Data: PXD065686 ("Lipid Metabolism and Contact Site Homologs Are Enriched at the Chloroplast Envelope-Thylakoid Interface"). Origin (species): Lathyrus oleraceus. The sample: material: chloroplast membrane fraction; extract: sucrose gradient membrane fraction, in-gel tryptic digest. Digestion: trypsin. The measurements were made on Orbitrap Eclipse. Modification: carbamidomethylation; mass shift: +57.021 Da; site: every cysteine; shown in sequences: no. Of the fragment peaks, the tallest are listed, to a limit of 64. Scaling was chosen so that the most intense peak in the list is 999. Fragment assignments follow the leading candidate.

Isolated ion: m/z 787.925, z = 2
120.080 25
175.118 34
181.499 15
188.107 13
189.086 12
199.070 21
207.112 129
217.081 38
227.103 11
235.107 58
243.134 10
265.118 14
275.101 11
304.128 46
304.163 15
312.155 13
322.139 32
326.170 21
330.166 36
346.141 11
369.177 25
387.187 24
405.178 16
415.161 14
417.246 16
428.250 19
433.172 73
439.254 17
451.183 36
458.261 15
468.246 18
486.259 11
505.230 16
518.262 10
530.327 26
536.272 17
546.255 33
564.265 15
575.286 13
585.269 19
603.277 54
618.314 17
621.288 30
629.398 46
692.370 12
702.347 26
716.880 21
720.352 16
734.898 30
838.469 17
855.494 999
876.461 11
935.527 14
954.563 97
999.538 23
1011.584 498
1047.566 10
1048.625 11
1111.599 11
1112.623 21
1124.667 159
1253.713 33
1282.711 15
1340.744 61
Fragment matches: imm F (120.080), y1 (175.118), internal SE-CO (189.086), internal SE-H2O (199.070), a2 (207.112), internal SE (217.081), internal PE (227.103), b2 (235.107), internal EL (243.134), b3-H2O (304.128), y2 (304.163), internal SEL-H2O (312.155), b3 (322.139), internal VPE (326.170), internal SEL (330.166), internal SELG (387.187), y3 (417.246), y7++ (428.250), b4-H2O (433.172), internal PEVL (439.254), b4 (451.183), y4 (530.327), a5 (536.272), b5-H2O (546.255), b5 (564.265), b6-H2O (603.277), b6 (621.288), y5 (629.398), b7-H2O (702.347), b7 (720.352), y7-NH3 (838.469), y7 (855.494), y8 (954.563), y9 (1011.584), y10 (1124.667), y11 (1253.713), y12 (1340.744)
Top hit: SFSELGVPEVLIER
Confidence: 99%
Next best: none found
PTMs: none | Elemental formula: C71H115N17O23 | Bonds covered: 11 of 13 | Species: Pisum sativum | Observed mass: 1573.835 Da | Order not fixed by the main ion series: S1-F2, P8-E9